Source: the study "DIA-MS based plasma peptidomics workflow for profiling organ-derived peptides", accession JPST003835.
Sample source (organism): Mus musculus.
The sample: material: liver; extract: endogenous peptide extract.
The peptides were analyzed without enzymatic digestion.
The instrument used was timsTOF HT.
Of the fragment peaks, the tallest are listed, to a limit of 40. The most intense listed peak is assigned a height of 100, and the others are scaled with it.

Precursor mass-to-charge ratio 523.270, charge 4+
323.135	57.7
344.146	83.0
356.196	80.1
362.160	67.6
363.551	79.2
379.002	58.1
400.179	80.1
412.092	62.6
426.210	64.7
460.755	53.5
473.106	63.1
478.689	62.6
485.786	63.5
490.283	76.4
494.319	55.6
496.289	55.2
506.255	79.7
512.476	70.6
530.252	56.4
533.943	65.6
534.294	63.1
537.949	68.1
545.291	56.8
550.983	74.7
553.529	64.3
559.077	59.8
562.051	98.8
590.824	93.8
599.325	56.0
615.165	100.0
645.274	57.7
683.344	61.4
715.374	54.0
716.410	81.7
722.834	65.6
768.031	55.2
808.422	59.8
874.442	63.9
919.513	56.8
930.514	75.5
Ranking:
1. SHHPADFTPAVHASLDKFL | tentative, 45%
2. SHHPADFTPAVHASLDKFI | tentative, 45%
The sequence fits with Ile and with Leu.
Neutral mass: 2089.051 Da
Marked peaks for the leading candidate: {"y8": 930.514, "y11++": 599.325, "b3": 362.160, "b5": 530.252, "b6": 645.274, "b6++": 323.135, "y11-NH3++": 590.824, "b3-H2O": 344.146}